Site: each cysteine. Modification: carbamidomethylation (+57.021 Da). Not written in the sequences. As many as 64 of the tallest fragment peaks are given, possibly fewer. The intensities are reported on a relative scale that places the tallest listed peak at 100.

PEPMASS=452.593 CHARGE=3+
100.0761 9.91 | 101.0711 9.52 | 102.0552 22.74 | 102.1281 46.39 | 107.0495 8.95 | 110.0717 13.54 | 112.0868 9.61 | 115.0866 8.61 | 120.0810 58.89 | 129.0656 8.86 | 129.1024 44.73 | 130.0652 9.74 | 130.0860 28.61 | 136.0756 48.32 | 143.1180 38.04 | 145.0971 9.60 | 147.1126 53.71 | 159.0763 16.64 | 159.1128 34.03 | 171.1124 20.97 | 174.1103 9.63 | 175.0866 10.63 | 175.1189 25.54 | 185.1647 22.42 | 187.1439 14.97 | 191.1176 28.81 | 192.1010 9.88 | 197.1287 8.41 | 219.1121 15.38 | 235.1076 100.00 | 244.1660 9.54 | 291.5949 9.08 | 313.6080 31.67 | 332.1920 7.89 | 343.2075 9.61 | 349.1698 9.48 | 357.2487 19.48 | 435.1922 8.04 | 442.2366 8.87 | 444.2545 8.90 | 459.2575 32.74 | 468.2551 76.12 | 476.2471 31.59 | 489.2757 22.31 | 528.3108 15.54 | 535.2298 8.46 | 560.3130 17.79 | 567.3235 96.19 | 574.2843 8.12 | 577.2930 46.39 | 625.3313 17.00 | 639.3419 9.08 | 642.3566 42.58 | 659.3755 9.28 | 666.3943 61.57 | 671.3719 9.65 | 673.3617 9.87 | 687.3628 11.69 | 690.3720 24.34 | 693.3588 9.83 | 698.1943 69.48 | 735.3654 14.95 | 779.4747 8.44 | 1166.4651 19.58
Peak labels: y1+ +K 147.1126; y3+ +GQ 332.1920; y5+ +GS 476.2471; y6+ +T 577.2930; y7+ +L 690.3720; b4+ 468.2551; b5+ +V 567.3235; b6+ +V 666.3943; b7+ +L 779.4747; y1-H2O+ 129.1024; y1-NH3+ 130.0860; imm Q 101.0711; imm R-NH3 112.0868
Peptide: VRPDVVLTGSGQK - 99%
Modifications: none
Chemical formula: C58H102N18O19
Theoretical neutral mass: 1354.7569 Da
Intensity explained: 32%
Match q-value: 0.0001
Protein: Basement membrane-specific heparan sulfate proteoglycan core protein isoform X1 (hspg2, A0A8M9PWV8)
Location: 634-646
Order not fixed by the main ion series: V1-D4, G9-S10, G11-Q12

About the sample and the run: Source species: Danio rerio. Experimental condition: material: larval heads. The sample was digested using trypsin. Instrument: Q Exactive. Peaks come from MaxQuant's processed lists, in which most multiply charged fragments are given as 1+.